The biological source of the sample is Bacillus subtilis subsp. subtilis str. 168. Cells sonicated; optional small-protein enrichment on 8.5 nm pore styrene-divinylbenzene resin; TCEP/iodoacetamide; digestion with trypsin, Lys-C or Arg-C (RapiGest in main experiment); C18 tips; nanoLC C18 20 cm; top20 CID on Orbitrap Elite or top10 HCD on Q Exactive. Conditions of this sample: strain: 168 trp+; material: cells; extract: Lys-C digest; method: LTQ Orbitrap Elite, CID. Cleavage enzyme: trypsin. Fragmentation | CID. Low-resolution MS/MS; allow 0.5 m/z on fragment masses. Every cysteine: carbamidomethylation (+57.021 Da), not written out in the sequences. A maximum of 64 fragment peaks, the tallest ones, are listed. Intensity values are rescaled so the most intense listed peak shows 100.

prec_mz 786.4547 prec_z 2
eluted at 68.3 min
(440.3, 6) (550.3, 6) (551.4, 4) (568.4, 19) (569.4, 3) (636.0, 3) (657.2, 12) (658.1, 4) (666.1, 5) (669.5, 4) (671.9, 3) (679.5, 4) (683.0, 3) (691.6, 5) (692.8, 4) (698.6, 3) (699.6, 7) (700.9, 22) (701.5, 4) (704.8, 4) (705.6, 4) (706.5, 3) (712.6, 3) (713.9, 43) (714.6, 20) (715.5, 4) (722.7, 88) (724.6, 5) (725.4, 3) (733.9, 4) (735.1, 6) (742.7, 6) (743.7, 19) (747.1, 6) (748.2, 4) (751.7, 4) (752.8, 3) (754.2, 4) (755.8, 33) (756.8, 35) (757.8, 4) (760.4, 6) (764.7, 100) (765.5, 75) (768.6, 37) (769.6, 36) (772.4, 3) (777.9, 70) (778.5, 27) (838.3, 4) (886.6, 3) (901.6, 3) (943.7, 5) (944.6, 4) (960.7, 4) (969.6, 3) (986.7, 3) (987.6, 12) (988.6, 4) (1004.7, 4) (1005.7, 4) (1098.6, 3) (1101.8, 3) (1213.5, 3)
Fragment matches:
- 669.5: y6
- 1101.8: b9
- 657.2: b11(2+)
- 886.6: b7-NH3
- 568.4: y5 or b4
- 987.6: b8-NH3 or y9-NH3
- 777.9: precursor-H2O(2+)
Sequence: (carb)-VRLRSFTTPPNLK
Assignment confidence: very low, 35%
Alternatives: something else - medium, 65%
Neutral mass: 1570.895 Da